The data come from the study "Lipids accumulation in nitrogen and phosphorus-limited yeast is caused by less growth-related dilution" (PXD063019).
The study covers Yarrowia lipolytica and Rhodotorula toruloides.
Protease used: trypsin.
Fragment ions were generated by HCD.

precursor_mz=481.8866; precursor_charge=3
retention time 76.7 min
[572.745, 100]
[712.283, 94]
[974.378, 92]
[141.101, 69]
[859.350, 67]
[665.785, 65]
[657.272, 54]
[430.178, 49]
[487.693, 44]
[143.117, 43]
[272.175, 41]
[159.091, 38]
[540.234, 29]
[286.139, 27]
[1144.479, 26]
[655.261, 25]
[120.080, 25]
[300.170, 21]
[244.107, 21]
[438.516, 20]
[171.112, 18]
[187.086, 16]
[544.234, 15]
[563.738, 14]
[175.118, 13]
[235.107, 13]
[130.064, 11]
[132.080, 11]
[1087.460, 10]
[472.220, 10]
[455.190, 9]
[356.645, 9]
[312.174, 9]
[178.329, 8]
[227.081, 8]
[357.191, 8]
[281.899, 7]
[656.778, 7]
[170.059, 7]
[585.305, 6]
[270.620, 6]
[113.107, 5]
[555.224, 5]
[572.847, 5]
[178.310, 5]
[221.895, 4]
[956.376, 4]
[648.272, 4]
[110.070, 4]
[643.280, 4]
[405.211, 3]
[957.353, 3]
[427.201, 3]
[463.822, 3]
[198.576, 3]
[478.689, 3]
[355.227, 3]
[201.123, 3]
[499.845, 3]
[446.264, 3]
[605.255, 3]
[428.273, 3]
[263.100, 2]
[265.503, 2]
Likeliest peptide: IWGLDFGDC[Nethylmaleimide]HR
Confidence in the match: very high
Competing matches: none
Formula: C65H90N18O18S; Matched intensity: 81%; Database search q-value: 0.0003; Stretches of unproven order: none
Fragment assignments: Imm-H (110.07), Imm-F (120.08), internal-GL-CO (143.12), Imm-W (159.09), internal-GL (171.11), y1 (175.12), internal-DF-CO (235.11), internal-WG (244.11), internal-DF (263.10), y3++ (270.62), a2 (272.18), internal-GLD (286.14), b2 (300.17), y2 (312.17), y5++ (356.65), b3 (357.19), y6++ (430.18), internal-WGLD (472.22), y7-H2O++ (478.69), y7++ (487.69), y3 (540.23), y8++ (544.23), y9-H2O++ (563.74), y9++ (572.75), b5 (585.31), y4 (655.26), y10-H2O++ (656.78), y10-NH3++ (657.27), y10++ (665.79), y5 (712.28), y6 (859.35), y7-NH3 (957.35), y7 (974.38), y8 (1087.46), y9 (1144.48)